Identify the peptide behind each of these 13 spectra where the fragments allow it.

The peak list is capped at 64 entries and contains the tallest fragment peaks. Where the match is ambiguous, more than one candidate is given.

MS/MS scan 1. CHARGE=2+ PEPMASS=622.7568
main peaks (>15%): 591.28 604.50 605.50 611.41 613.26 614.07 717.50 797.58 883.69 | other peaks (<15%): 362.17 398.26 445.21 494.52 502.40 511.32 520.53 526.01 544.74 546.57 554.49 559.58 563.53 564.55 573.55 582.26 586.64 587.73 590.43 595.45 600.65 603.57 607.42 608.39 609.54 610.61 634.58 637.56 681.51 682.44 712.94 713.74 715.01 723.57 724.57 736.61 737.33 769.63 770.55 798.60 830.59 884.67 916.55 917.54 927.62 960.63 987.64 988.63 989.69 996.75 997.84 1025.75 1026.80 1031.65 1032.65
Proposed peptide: VNAYDDDW[Dioxidation]SK [0.85]
Assignments: 546.57 -> b5-NH3+ | 563.53 -> b5+ | 573.55 -> y9++ | 614.07 -> p-H2O++ | 797.58 -> y6+ | 960.63 -> y7+ | 1031.65 -> y8+ | 1032.65 -> y8+ iso1

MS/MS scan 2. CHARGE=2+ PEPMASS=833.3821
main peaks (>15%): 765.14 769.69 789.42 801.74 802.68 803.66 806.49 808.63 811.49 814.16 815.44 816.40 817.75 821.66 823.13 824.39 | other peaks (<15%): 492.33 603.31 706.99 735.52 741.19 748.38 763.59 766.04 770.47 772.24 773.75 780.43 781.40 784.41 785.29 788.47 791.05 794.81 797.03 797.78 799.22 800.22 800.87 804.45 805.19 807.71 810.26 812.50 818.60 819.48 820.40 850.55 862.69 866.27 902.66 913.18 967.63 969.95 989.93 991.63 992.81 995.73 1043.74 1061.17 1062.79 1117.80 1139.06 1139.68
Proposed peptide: VATDESAEVEAADTEK with an M+1 precursor [0.35]
Assignments: 492.33 -> y4+ | 603.31 -> b6+ | 763.59 -> y7+ | 991.63 -> y9+

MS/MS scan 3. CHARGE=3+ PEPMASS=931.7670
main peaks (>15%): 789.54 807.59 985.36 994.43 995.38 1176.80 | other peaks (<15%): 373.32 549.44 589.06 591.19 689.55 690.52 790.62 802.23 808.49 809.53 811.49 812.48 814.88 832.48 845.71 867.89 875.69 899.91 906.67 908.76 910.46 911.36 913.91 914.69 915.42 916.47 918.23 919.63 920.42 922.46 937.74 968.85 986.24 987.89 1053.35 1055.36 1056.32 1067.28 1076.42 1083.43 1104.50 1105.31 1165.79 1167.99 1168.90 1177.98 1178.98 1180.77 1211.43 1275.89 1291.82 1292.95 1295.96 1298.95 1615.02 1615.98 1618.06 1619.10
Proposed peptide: LTGTDVGYPGGFW[Trp->Kynurenin]FDPFGWGTASPEK [0.35]
Assignments: 589.06 -> y11++ | 689.55 -> y7+ | 690.52 -> y7+ iso1 | 789.54 -> b8-H2O+ | 790.62 -> b8-H2O+ iso1 | 807.59 -> b8+ | 808.49 -> b8+ iso1 | 875.69 -> y8+ | 915.42 -> y9-NH3+ | 916.47 -> y9-NH3+ iso1 | 985.36 -> y18-H2O++ | 994.43 -> y18++ | 1053.35 -> b19++ | 1165.79 -> b12+ | 1176.80 -> y11+ | 1177.98 -> y11+ iso1 | 1291.82 -> y12+ | 1618.06 -> b15+ | 1619.10 -> b15+ iso1

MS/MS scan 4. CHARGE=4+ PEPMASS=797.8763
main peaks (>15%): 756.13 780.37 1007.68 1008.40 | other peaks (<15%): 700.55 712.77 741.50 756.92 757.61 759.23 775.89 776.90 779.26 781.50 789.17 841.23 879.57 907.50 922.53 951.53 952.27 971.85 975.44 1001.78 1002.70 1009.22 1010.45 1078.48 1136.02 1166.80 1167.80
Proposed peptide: APPASEDIHDNVEEEQSKVEVQHEVSER with an M+1 precursor [0.65] / APPASEDIHDNVEEEQSKVEVQ[Deamidated]HEVSER [0.05] / APPASEDIHDNVEEEQ[Deamidated]SKVEVQHEVSER [0.05]
The 1 Da shift has two readings: isotope or deamidation.
Assignments under the best match: 756.13 -> y6+

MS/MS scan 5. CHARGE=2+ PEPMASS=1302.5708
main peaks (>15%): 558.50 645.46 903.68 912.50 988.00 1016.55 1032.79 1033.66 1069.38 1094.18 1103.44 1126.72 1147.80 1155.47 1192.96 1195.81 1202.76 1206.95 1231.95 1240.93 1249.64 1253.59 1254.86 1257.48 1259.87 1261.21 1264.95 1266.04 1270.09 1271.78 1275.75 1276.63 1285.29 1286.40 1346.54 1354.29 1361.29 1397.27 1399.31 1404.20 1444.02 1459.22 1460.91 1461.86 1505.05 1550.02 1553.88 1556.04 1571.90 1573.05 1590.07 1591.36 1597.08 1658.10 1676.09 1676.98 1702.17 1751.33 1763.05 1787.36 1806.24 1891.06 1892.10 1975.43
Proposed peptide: VN[Deamidated]GENAQSQSQGQQDEEEDGGVLGK [0.35] / VNGEN[Deamidated]AQSQSQGQQDEEEDGGVLGK [0.15] / VNGENAQSQ[Deamidated]SQGQQDEEEDGGVLGK [0.10] / VNGENAQ[Deamidated]SQSQGQQDEEEDGGVLGK [0.10]
Positional isomers that this scan does not fully resolve.
Assignments under the best match: 558.50 -> a6+ | 645.46 -> y7+ | 903.68 -> y9+ | 912.50 -> b9-NH3+ | 1016.55 -> b10+ | 1032.79 -> y10+ | 1033.66 -> y10+ iso1 | 1126.72 -> b11-H2O+ | 1147.80 -> y11+ | 1195.81 -> y23++ | 1275.75 -> y12+ | 1276.63 -> y12+ iso1 | 1460.91 -> y14+ | 1461.86 -> y14+ iso1 | 1556.04 -> b15-NH3+ | 1676.09 -> y16+ | 1676.98 -> y16+ iso1 | 1702.17 -> b16+ | 1891.06 -> y18+

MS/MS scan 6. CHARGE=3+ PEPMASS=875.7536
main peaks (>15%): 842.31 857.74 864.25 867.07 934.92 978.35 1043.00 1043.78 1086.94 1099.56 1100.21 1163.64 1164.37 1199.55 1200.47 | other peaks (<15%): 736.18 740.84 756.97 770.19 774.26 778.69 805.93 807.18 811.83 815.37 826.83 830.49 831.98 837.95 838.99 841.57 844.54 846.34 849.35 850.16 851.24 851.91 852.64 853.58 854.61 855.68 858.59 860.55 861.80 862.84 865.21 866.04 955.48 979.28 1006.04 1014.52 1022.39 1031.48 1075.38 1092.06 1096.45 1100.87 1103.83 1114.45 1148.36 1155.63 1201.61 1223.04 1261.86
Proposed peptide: LNAEIESSVAALEEQQQGHQGEEK with an M+1 precursor [0.15] / LNAEIESSVAALEEQ[Deamidated]QQGHQGEEK [0.10] / LNAEIESSVAALEEQQ[Deamidated]QGHQGEEK [0.05] / LNAEIESSVAALEEQQQ[Deamidated]GHQGEEK [0.05]
The 1 Da shift has two readings: isotope or deamidation.
Assignments under the best match: 805.93 -> y14++ | 841.57 -> y15++ | 844.54 -> b8+ | 934.92 -> y17++ | 978.35 -> y18++ | 1014.52 -> b10+ | 1163.64 -> y21++ | 1199.55 -> y22++

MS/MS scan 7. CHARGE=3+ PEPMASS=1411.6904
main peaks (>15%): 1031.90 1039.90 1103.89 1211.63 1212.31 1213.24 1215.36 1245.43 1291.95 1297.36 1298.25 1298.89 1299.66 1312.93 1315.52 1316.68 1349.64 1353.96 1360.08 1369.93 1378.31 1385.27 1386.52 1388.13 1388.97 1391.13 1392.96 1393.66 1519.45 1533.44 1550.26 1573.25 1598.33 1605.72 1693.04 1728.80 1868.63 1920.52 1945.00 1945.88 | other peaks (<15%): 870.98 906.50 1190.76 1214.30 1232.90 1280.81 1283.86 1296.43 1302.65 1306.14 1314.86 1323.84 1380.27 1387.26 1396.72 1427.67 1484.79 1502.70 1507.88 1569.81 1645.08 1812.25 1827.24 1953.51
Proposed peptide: AIISDEREETNEPEVVM[Oxidation]YDEPTAGLDPIASTVVEDLIR with an M+1 precursor [0.40]
Assignments: 1031.90 -> y9+ | 1245.43 -> y33+++ | 1312.93 -> y12+ | 1369.93 -> b12-H2O+ | 1388.13 -> b12+ or y37+++ | 1598.33 -> y15+ | 1645.08 -> b30++ | 1812.25 -> b16+

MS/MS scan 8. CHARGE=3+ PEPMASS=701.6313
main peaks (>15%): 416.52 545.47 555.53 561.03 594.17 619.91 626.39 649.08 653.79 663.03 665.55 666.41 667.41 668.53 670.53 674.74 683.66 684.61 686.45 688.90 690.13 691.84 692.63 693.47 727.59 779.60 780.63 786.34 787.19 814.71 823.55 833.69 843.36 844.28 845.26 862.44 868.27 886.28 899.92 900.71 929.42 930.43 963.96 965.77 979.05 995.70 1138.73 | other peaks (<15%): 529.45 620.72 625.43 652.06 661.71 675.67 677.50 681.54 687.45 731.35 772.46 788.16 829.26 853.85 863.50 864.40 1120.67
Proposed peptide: EM[Oxidation]DHW[Dioxidation]IDYWSFSPDVK [0.70] / EM[Oxidation]DHWIDYW[Dioxidation]SFSPDVK [0.05]
Positional isomers that this scan does not fully resolve.
Assignments under the best match: 529.45 -> b4+ | 545.47 -> y5+ | 663.03 -> b9++ | 692.63 -> y6+ | 693.47 -> y6+ iso1 | 779.60 -> y7+ | 780.63 -> y7+ iso1 | 823.55 -> b12++ | 965.77 -> y8+ | 1138.73 -> b8+

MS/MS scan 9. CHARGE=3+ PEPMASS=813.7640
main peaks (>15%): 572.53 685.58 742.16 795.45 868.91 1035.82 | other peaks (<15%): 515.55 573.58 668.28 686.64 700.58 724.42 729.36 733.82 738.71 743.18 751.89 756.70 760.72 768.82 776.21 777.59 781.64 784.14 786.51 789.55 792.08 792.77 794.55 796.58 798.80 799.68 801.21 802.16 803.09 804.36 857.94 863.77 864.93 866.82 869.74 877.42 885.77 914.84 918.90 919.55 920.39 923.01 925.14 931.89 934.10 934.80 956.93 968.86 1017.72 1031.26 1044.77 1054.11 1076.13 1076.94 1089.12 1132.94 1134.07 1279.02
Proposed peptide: SPPPTSPSLNENNFASLIGNIIR with an M+1 precursor [0.90]
Assignments: 515.55 -> y4+ | 572.53 -> y5+ | 573.58 -> y5+ iso1 | 685.58 -> y6+ | 686.64 -> y6+ iso1 | 742.16 -> b14++ | 777.59 -> b15++ | 798.80 -> y7+ | 799.68 -> y7+ iso1 | 868.91 -> b17-H2O++ or y8-NH3+ | 885.77 -> y8+ | 934.10 -> b18++ | 956.93 -> y9+ | 1076.13 -> b21++

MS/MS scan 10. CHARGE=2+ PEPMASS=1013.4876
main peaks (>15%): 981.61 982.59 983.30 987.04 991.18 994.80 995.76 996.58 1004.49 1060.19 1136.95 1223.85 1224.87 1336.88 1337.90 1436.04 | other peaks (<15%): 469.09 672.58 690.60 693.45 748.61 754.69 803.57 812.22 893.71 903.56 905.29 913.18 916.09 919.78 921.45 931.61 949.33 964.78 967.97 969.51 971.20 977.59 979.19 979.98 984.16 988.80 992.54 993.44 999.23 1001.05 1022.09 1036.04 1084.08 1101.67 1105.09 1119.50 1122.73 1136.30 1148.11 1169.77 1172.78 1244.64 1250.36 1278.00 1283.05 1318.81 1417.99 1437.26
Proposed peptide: SW[Dioxidation]GDLVLSDGSTNTEALTK [0.35]
Assignments: 672.58 -> b6-H2O+ | 690.60 -> b6+ | 803.57 -> b7+ | 964.78 -> y9+ | 988.80 -> b9-NH3+ | 1136.95 -> y11+ | 1223.85 -> y12+ | 1224.87 -> y12+ iso1 | 1336.88 -> y13+ | 1337.90 -> y13+ iso1 | 1417.99 -> y14-H2O+ | 1436.04 -> y14+

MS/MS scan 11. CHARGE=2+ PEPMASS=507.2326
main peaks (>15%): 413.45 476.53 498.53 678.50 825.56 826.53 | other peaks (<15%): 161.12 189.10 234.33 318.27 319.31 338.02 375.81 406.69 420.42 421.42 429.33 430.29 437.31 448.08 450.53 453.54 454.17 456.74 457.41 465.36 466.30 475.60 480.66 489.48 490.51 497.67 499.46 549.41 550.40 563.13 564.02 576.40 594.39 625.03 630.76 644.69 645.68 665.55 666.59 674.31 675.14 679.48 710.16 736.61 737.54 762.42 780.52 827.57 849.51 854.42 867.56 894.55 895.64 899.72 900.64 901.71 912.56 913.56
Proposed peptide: TSFEEWSK [0.99]
Assignments: 189.10 -> b2+ | 318.27 -> b3-H2O+ | 413.45 -> y6++ | 420.42 -> y3+ | 421.42 -> y3+ iso1 | 465.36 -> b4+ | 466.30 -> b4+ iso1 | 498.53 -> p-H2O++ | 549.41 -> y4+ | 550.40 -> y4+ iso1 | 594.39 -> b5+ | 678.50 -> y5+ | 679.48 -> y5+ iso1 | 762.42 -> b6-H2O+ | 780.52 -> b6+ | 825.56 -> y6+ | 826.53 -> y6+ iso1 | 912.56 -> y7+ | 913.56 -> y7+ iso1

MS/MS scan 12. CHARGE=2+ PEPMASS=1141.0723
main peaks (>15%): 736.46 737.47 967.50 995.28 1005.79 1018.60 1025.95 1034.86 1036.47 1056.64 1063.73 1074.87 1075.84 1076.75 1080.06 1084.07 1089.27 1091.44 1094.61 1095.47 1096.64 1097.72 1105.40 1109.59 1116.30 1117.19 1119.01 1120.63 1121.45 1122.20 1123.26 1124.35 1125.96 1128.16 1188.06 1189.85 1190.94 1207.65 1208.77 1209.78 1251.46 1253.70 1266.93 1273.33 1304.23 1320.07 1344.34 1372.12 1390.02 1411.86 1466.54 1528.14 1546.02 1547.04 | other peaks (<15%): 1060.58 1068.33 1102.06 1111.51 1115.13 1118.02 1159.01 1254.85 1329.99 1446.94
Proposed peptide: GAISAVEYTSDLPQLPQNYSK [0.50]
Assignments: 736.46 -> y6+ | 737.47 -> y6+ iso1 | 1056.64 -> y9-H2O+ | 1074.87 -> y9+ | 1075.84 -> y9+ iso1 | 1094.61 -> b11+ | 1207.65 -> b12+ | 1208.77 -> b12+ iso1 | 1546.02 -> b15+ | 1547.04 -> b15+ iso1

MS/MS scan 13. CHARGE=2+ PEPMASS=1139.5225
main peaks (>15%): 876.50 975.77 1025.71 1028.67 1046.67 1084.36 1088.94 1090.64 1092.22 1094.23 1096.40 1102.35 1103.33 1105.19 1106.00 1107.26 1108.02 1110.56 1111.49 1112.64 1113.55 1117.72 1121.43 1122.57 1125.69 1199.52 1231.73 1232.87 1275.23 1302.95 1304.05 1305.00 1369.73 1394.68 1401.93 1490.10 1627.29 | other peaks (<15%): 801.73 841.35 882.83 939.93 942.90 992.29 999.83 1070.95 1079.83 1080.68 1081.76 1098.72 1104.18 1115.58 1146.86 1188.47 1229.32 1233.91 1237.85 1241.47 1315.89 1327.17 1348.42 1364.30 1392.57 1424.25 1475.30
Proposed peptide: none found

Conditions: Taxon: Selaginella moellendorffii. The protease used was trypsin. Spectra were acquired on Orbitrap Fusion Lumos. Expect fragment mass errors of up to 0.5 m/z.